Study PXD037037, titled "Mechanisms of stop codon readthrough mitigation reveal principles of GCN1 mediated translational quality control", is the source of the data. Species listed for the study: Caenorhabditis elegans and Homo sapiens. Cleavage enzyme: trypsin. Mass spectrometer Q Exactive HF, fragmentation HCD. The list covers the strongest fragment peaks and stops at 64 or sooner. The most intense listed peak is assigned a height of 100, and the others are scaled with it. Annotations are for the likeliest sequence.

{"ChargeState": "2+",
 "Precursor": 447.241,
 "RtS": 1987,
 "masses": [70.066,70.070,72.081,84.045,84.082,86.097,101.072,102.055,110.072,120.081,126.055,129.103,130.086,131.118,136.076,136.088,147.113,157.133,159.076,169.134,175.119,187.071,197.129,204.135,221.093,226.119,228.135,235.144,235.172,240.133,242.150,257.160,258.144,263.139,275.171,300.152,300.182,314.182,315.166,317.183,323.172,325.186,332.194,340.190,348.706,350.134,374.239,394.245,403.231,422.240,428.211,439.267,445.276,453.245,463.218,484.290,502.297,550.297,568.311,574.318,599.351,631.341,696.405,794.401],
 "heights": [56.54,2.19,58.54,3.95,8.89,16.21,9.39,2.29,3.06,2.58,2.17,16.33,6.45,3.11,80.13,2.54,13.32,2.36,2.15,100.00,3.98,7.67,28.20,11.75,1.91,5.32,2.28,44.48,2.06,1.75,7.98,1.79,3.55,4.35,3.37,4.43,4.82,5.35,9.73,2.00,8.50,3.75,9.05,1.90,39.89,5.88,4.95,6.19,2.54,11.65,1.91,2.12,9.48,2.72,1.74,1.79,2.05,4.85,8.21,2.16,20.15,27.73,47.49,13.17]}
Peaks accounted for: 147.113 y1, 204.135 y2, 332.194 y3, 445.276 y4, 574.318 y5, 631.341 y6, 794.401 y7, 263.139 b2, 129.103 y1-H2O, 130.086 y1-NH3, 314.182 y3-H2O, 315.166 y3-NH3, 235.144 a2, 350.134 int YGE, 428.211 int GELQ, 463.218 int YGEL, 72.081 imm V, 84.045 imm E-H2O, 84.082 imm K-NH3, 86.097 imm L/I, 101.072 imm Q, 102.055 imm E, 136.076 imm Y
Ranked matches:
1. VYGELQGK (99%)
Mods: none; Theoretical neutral mass: 892.4654 Da; Matched intensity: 46%; Bond coverage: 7 of 7; Source protein: Deltamethrin resistance protein prag01 domain-containing protein (CELE_F23H11.5, O01917); Taxon: Caenorhabditis elegans; Precursor neutral mass: 892.467 Da
Looks chimeric with: PVPPQVQK (2+), giving 197.129 b2, 275.171 y2, 374.239 y3, 502.297 y4, 599.351 y5, 696.405 y6